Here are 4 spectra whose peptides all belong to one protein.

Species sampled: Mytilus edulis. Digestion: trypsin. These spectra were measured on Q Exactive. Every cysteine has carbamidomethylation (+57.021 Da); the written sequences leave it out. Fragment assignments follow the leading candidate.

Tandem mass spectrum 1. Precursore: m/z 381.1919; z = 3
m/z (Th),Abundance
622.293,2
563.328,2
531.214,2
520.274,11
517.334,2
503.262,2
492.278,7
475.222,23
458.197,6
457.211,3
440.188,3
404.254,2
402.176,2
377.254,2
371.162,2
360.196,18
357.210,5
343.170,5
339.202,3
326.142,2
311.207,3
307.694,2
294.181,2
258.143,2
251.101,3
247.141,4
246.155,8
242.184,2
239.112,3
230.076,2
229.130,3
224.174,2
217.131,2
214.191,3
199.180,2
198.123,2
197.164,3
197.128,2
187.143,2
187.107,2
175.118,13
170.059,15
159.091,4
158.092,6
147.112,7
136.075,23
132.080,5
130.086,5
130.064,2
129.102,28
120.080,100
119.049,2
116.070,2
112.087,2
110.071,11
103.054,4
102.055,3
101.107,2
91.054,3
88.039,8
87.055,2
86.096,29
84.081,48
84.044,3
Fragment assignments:
ion	m/z
imm. K-NH3	84.08
imm. L/I	86.10
imm. N	87.06
imm. D	88.04
a1	101.11
imm. R-NH3	112.09
imm. F	120.08
imm. Y	136.08
y1-NH3	158.09
y1	175.12
a2	214.19
b2-H2O	224.17
y2-NH3	229.13
int. DN	230.08
b2	242.18
y2	246.16
b3-H2O	339.20
y3-NH3	343.17
b3	357.21
y3	360.20
y4-H2O	457.21
y4-NH3	458.20
y4	475.22
a4	492.28
b4	520.27
y5	622.29
Peptide call: KLDYFDNAR, 0.99

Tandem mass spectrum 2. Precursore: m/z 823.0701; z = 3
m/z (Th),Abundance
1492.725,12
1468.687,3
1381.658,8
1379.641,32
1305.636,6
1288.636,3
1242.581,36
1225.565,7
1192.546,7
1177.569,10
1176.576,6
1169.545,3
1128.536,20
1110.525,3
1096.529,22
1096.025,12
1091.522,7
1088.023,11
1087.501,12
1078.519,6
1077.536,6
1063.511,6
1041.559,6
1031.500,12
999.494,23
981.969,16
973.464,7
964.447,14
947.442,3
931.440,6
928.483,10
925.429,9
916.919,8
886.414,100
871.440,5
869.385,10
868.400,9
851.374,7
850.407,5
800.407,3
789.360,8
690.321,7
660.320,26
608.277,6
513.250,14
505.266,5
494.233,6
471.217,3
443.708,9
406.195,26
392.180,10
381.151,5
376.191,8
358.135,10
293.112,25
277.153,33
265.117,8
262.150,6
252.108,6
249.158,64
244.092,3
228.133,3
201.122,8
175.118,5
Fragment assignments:
ion	m/z
y1	175.12
int. LN	228.13
int. NE	244.09
a2	249.16
int. HN	252.11
y2	262.15
int. YE-CO	265.12
b2	277.15
int. YE	293.11
int. NNE	358.14
y3	376.19
int. HNE	381.15
int. YEV	392.18
b3	406.20
y7++	443.71
int. LNNE	471.22
int. NELH	494.23
b4	505.27
y4	513.25
y5	660.32
y11++	690.32
y6	789.36
y14++	868.40
y7-NH3	869.39
y7	886.41
y15-NH3++	916.92
y15++	925.43
y16-NH3++	973.46
y16++	981.97
y8	999.49
y17++	1031.50
y18-NH3++	1087.50
y18++	1096.03
y18++ M+1	1096.53
y9-H2O	1110.53
y9	1128.54
y19++	1177.57
y10-NH3	1225.57
y10	1242.58
y11	1379.64
b12	1468.69
y12	1492.73
Peptide call: IYEVLNNELHNELPEFHNSR, 0.99

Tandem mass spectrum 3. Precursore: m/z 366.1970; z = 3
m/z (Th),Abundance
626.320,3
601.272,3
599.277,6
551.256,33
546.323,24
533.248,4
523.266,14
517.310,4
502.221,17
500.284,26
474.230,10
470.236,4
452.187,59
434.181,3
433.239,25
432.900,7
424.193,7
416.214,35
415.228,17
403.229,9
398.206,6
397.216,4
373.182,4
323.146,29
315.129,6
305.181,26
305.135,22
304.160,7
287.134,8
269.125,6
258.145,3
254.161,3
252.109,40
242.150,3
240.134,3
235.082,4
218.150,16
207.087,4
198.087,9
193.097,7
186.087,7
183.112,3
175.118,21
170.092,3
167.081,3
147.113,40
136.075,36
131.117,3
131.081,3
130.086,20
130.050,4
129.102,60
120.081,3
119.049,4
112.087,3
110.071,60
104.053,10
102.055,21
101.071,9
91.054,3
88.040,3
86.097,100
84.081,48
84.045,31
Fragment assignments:
ion	m/z
imm. E-H2O	84.05
imm. K-NH3	84.08
imm. L/I	86.10
imm. Q	101.07
imm. E	102.06
imm. H	110.07
y1-H2O	129.10
y1-NH3	130.09
y1	147.11
int. NA	186.09
y2	218.15
b2-NH3	235.08
int. LQ	242.15
b2	252.11
int. QSA-H2O	269.13
int. QSA	287.13
b3-H2O	305.14
y3	305.18
int. NAE	315.13
b3	323.15
y4-H2O	415.23
y4-NH3	416.21
a4	424.19
y4	433.24
b4-H2O	434.18
b4	452.19
b5-H2O	533.25
y5	546.32
b5	551.26
Peptide call: HNAEVLQSAK, 0.99
Likely also present: SREEPPVER [z=3] - y1 175.12, y2 304.16, b3 373.18, y3 403.23, y4 500.28, b4 502.22, b5 599.28

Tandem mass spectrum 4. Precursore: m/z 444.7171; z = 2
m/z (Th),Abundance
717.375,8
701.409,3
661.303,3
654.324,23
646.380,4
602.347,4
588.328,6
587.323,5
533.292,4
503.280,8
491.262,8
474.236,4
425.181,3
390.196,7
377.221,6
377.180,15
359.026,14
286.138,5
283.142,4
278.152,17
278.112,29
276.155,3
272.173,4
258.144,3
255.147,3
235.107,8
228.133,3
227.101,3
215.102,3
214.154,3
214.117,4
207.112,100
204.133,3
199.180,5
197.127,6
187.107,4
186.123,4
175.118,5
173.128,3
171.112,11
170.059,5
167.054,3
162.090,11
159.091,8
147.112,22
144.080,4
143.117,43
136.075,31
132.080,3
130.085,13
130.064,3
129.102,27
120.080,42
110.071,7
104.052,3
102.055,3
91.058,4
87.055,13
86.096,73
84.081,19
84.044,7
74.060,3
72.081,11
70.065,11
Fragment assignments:
ion	m/z
imm. V	72.08
imm. K-NH3	84.08
imm. N	87.06
imm. M	104.05
imm. F	120.08
y1-H2O	129.10
y1-NH3	130.09
imm. Y	136.08
y1	147.11
a2	207.11
b2	235.11
y2	278.15
int. YNV	377.18
y3	377.22
int. FYN	425.18
y4-NH3	474.24
y4	491.26
y5	654.32
Peptide call: SFYNVMK, 0.99
Likely also present: GLDVLNEK [z=2] - b2 171.11, y2 276.16, b3 286.14, y3 390.20, y4 503.28, y5 602.35, y6 717.38

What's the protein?
AMPH (MEDL_17398, A0A8S3R7Y7).

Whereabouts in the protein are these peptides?
SFYNVMK (7-13), KLDYFDNAR (70-78), HNAEVLQSAK (79-88), IYEVLNNELHNELPEFHNSR (108-127).

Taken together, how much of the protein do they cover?
Sequence coverage: 46/539 residues, 9%.